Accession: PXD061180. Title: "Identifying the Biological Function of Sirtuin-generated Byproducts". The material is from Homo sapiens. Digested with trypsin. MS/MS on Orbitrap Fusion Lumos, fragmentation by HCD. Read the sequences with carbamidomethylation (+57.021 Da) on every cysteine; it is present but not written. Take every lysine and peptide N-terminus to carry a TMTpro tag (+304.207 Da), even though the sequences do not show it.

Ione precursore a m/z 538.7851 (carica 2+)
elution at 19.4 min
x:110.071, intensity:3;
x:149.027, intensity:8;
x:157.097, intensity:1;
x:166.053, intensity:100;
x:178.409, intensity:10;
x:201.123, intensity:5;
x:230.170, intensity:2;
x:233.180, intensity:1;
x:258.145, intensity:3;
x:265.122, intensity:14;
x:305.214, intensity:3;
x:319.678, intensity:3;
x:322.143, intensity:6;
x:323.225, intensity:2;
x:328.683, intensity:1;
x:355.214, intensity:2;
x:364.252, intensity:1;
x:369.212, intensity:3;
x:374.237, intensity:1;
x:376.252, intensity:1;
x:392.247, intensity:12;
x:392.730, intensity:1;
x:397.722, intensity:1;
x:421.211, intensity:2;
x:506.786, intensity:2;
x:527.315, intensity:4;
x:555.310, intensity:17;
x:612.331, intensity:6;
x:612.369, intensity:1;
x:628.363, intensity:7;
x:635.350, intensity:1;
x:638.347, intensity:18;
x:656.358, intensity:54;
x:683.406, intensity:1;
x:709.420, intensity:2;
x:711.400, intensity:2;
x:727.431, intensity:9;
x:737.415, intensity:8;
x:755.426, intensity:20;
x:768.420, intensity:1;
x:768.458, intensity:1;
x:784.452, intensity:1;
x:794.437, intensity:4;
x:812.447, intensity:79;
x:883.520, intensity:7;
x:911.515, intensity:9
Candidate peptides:
1) SYTVGVM(+15.99) | 99%
PTMs: oxidation on M7 | Formula: C41[13C]7H78N8[15N]2O15S | Mass error: +1.1 ppm | Backbone bonds with an ion: 6 of 6 | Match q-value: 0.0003 | Protein match: Serpin H1 (SERPINH1, P50454) | Organism: Homo sapiens | Precursor neutral mass: 1075.556 Da | Specificity: one end was not made by the enzyme | Order not shown by the fragments: none
Marked peaks:
mz,ion
157.10,VG internal
166.05,y(1)
201.12,y(2)-CH4SO
258.15,y(3)-CH4SO
265.12,y(2)
305.21,intact tag
322.14,y(3)
364.25,a(1)
392.25,b(1)
421.21,y(4)
506.79,precursor-CH4SO++
527.32,a(2)
555.31,b(2)
628.36,a(3)
638.35,b(3)-H2O
656.36,b(3)
727.43,a(4)
737.42,b(4)-H2O
755.43,b(4)
784.45,a(5)
794.44,b(5)-H2O
812.45,b(5)
883.52,a(6)
911.52,b(6)